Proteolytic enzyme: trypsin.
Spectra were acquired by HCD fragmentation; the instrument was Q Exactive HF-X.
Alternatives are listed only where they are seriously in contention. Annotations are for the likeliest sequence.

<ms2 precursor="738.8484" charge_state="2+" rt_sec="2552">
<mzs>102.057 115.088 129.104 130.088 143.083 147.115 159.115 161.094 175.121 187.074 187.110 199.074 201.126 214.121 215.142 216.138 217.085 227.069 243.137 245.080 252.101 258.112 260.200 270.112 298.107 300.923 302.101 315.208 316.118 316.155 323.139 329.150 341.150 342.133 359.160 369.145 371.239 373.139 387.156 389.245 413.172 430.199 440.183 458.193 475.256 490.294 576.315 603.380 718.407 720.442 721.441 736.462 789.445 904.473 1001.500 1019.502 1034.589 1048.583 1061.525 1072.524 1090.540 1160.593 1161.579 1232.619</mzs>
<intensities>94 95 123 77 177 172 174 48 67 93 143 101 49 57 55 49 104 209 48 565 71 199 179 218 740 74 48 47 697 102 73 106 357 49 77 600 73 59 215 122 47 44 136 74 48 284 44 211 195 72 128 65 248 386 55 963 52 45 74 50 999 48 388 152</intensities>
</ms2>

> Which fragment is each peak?
a1 (102.057), internal AA-CO (115.088), y1-H2O (129.104), y1-NH3 (130.088), internal AA (143.083), y1 (147.115), internal DA (187.074), internal AAA (214.121), internal LT (215.142), a2 (217.085), b2-H2O (227.069), internal EL (243.137), b2 (245.080), internal DAA (258.112), y2 (260.200), b3-H2O (298.107), internal ADD (302.101), b3 (316.118), internal DAAA (329.150), a4 (359.160), b4-H2O (369.145), internal AADD (373.139), b4 (387.156), y3 (389.245), a5 (430.199), b5-H2O (440.183), b5 (458.193), y4 (490.294), y5 (603.380), y6 (718.407), y7 (789.445), y8 (904.473), y9-H2O (1001.500), y9 (1019.502), y10-H2O (1072.524), y10 (1090.540), y11 (1161.579), y12 (1232.619)

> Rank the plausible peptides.
EDAAADDADLTELK, almost certain, 99%

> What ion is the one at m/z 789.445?
Ion: y7. m/z: 789.445. Corresponds to the last 7 residues (ADLTELK), charge 1+.

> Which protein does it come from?
Chaperone protein DnaK (dnaK, A0A9Q3XUY8, Leuconostoc gasicomitatum), residues 548 to 561.

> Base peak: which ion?
m/z 1090.540 is due to y10, that is, the last 10 residues (ADDADLTELK), charge 1+.

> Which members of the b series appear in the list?
b2, b3, b4 and b5.